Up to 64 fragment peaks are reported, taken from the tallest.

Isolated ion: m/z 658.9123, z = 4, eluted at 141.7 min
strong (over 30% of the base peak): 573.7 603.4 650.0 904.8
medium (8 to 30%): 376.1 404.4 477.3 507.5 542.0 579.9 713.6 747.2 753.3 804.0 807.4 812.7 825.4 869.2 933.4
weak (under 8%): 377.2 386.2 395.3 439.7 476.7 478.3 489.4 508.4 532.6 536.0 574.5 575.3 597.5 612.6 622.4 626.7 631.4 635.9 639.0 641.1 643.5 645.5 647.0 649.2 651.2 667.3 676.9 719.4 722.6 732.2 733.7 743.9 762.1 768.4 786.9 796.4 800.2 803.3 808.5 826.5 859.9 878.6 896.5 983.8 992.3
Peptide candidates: {"[TMT6plex]-LTVIK[TMT6plex]PIELGTLAGTW[Trp->Kynurenin]TK[TMT6plex]": "good, 90%"}
Modified residues: a TMT 6/10/11-plex tag on the N-terminus, a TMT 6/10/11-plex tag on K5, oxidation to kynurenine on W16 and a TMT 6/10/11-plex tag on K18 | Chemical formula: C114[13C]12H213N24[15N]3O32 | Matched intensity: 33% | Bond coverage: 9 of 17 | From protein: Tenascin (PAPYR_951, A0ABQ8UT77) | Location: 1291-1308 | Observed mass: 2631.620 Da
Peak assignments:
  376.1 y1
  377.2 y1 isotope
  477.3 y2
  478.3 y2 isotope
  507.5 b5^2
  641.1 y10^2
  667.3 y3
  768.4 y4
  804.0 b11-17^2 or b11-18^2
  807.4 y5-18
  812.7 b11^2
  825.4 y5
  826.5 y5 isotope
  869.2 b12^2
  896.5 y6
  904.8 b13^2
  933.4 b14^2

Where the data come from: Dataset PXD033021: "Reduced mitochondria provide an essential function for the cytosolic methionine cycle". Source species: Paratrimastix pyriformis. The sample: material: cells; tmt channels: differential centrifugation subcellular fractions (LOPIT). The peptides come from proteins digested with trypsin. Instrument = Orbitrap Fusion; fragmentation = CID. Fragment m/z values are accurate only to about 0.5.